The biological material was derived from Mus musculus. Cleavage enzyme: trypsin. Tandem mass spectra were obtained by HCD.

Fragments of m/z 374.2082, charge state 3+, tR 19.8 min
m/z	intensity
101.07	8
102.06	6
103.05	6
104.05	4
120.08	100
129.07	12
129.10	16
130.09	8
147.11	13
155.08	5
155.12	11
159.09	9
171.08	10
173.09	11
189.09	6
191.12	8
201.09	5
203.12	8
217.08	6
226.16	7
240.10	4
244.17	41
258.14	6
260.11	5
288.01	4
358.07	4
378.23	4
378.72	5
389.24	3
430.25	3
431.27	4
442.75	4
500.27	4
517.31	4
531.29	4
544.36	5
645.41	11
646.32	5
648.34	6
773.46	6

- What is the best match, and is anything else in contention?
  FAEQTLRQK
Confidence in the match: high, 99%

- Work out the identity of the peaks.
  y1 +K 147.11, y3 +RQ 431.27, y4 +L 544.36, y5 +T 645.41, y6 +Q 773.46, y1-H2O 129.10, y1-NH3 130.09, y2-NH3 258.14, y6-H2O^2 378.23, y6-NH3^2 378.72, y7-H2O^2 442.75, a2 191.12, internal AE-CO 173.09, internal AE 201.09, immonium Q 101.07, immonium E 102.06, immonium F 120.08

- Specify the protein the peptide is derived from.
  Plectin (Plec, Q9QXS1), residues 2318 to 2326.

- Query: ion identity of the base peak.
  The peak at m/z 120.08 is immonium F: the immonium ion of phenylalanine.